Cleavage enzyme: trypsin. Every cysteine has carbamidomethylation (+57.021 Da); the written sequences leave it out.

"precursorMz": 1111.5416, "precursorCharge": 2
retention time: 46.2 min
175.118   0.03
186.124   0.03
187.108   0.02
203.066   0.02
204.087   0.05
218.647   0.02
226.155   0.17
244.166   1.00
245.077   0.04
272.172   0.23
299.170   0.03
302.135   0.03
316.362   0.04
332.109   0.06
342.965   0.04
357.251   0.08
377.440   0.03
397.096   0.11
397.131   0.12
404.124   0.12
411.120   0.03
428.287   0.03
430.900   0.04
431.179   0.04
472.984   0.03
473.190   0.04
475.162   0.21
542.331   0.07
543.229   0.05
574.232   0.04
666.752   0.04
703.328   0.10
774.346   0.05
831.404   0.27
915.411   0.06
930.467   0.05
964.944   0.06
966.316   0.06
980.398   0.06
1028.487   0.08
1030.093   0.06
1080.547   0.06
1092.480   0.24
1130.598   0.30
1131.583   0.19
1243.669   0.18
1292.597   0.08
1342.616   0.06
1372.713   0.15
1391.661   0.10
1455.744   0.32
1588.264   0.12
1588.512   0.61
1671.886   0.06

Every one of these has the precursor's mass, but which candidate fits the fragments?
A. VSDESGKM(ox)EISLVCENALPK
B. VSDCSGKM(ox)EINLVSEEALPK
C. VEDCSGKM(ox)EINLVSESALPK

VSDESGKM(ox)EISLVCENALPK, candidate A. b and y ions with a match: 16 for A, 5 for B and 3 for C.

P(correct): 99%
Peak annotations:
- 244.166: y2
- 1455.744: y13-CH4SO
- 1130.598: y10
- 831.404: y7
- 1092.480: b10
- 475.162: internal CENA
- 1243.669: y11
- 226.155: y2-H2O
- 1372.713: y12
- 404.124: internal CEN
- 1391.661: b13
- 703.328: b7
- 1292.597: b12
- 1028.487: b10-CH4SO
- 357.251: y3
- 542.331: y5
- 332.109: internal SDE
- 915.411: b9-CH4SO
- 930.467: y8
- 431.179: b4
- 245.077: internal DE
- 428.287: y4
- 302.135: b3
- 299.170: internal NAL
- 186.124: internal GK
- 203.066: internal SD
- 187.108: b2